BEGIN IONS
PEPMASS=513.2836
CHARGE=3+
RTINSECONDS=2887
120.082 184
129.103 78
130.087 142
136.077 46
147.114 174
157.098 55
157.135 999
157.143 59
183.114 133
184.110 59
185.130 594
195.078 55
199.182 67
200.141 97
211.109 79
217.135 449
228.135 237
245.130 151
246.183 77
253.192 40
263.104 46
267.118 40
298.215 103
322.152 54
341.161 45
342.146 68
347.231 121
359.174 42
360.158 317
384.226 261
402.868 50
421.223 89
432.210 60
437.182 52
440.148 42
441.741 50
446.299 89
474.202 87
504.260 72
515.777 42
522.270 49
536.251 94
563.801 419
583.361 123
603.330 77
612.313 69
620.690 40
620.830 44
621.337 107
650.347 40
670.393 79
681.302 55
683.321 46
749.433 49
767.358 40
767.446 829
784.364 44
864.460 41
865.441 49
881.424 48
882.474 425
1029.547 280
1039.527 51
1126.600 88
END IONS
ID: ALINPFDPSHVTVK
Assignment confidence: 0.99
Could also be: none in contention
Mods: none | Formula: C71H112N18O20 | Backbone bonds with an ion: 12 of 13 | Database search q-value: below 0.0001 | From protein: GATOR complex protein DEPDC5 isoform X1 (LOC113504386, A0A7E5WNV1) | Position in protein: 565-578 | Taxon: Trichoplusia ni | Observed mass: 1536.829 Da
Identified fragments: 157.135: a2; 767.446: y7; 185.130: b2; 217.135: internal PF-CO; 882.474: y8; 563.801: y10++; 360.158: internal PFD; 1029.547: y9; 384.226: y7++; 228.135: internal IN; 120.082: F immonium; 147.114: y1; 245.130: internal PF; 130.087: y1-NH3; 583.361: y5; 347.231: y3; 621.337: internal PSHVTV; 298.215: b3; 200.141: internal IN-CO; 421.223: internal PSHV; 446.299: y4; 1126.600: y10; 474.202: internal NPFD; 670.393: y6; 129.103: y1-H2O; 246.183: y2; 612.313: y11-NH3++; 681.302: internal PFDPSH; 322.152: internal PSH; 437.182: internal DPSH; 441.741: y8++; 865.441: y8-NH3; 749.433: y7-H2O; 522.270: internal PSHVT; 263.104: internal FD; 620.830: y11++; 359.174: internal NPF; 864.460: y8-H2O

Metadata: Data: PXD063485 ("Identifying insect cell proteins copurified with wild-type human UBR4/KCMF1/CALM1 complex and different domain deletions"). The biological material was derived from Trichoplusia ni. Conditions of this sample: strain: High Five cells; material: purified recombinant human UBR4/KCMF1/CALM1 complex with copurified insect proteins; extract: HisTrap affinity and size-exclusion purification. The peptides result from digestion with trypsin. Tandem mass spectra were obtained on Orbitrap Exploris 480 by means of HCD fragmentation.